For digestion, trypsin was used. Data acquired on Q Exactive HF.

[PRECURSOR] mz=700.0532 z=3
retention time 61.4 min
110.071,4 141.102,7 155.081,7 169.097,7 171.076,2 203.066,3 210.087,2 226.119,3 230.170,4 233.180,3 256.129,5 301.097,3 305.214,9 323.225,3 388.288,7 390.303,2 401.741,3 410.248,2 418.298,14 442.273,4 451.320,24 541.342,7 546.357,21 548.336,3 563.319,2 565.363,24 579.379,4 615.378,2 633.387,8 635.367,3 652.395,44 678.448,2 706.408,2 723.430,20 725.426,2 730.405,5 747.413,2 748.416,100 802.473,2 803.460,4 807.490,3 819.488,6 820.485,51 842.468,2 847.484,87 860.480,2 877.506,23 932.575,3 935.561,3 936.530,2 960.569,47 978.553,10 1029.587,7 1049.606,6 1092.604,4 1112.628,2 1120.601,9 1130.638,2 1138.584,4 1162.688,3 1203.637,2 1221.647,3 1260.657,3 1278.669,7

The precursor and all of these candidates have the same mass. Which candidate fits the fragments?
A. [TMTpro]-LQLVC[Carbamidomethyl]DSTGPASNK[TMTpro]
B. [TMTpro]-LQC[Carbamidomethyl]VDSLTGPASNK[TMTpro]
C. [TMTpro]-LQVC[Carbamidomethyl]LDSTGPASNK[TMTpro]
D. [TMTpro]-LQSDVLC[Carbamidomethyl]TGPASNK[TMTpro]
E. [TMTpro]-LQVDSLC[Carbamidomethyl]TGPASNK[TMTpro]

D ([TMTpro]-LQSDVLC[Carbamidomethyl]TGPASNK[TMTpro]).

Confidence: 99%
Fragment assignments:
mz,ion
141.102,int(PA-28)
155.081,int(GP)
169.097,int(PA)
203.066,int(SD)
226.119,int(GPA)
256.129,int(TGP)
305.214,cleaved tag
390.303,a1
401.741,y5-18^2+
418.298,b1
451.320,y1
546.357,b2
548.336,y2-17
565.363,y2
615.378,b3-18
633.387,b3
635.367,y3-17
652.395,y3
706.408,y4-17
723.430,y4
730.405,b4-18
748.416,b4
802.473,y5-18
803.460,y5-17
819.488,a5
820.485,y5
847.484,b5
860.480,y6-17
877.506,y6
932.575,a6
960.569,b6
978.553,y7
1092.604,a7
1120.601,b7
1138.584,y8
1203.637,b8-18
1221.647,b8
1260.657,b9-18
1278.669,b9